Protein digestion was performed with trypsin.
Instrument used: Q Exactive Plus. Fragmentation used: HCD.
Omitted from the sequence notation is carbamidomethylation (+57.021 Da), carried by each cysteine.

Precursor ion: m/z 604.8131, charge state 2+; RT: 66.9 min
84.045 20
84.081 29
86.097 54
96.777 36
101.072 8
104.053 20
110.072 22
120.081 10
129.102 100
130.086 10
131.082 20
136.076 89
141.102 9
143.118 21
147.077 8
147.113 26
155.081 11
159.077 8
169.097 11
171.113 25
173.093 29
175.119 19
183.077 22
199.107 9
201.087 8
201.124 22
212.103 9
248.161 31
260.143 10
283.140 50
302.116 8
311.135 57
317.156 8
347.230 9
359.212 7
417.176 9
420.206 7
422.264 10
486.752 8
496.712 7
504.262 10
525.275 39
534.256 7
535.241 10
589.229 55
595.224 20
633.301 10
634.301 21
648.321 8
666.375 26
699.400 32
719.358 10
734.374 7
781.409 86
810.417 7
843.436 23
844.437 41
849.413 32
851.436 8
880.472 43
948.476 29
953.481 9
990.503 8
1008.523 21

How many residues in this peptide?
The peptide has 12 residues.

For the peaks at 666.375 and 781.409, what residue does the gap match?
Delta = 115.034; match: aspartate (D) (residue mass 115.027).

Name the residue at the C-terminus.
Lysine, i.e. K.

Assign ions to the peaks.
y1 at 147.113, y2 at 248.161, y3 at 347.230, y6 at 666.375, y7 at 781.409, y8 at 880.472, y10 at 1008.523, b2 at 201.087, y1-18 at 129.102, y1-17 at 130.086, b2-18 at 183.077, b4-18 at 311.135, a2 at 173.093, E-18 immonium at 84.045, K-17 immonium at 84.081, F immonium at 120.081

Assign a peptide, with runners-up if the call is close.
EAGAVDATFVTK [near certain, 99%]

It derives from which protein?
Multiphosphoryl transfer protein (fruB, P69812, Escherichia coli), residues 177 to 188.

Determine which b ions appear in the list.
b2.

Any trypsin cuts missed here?
Missed cleavages: none.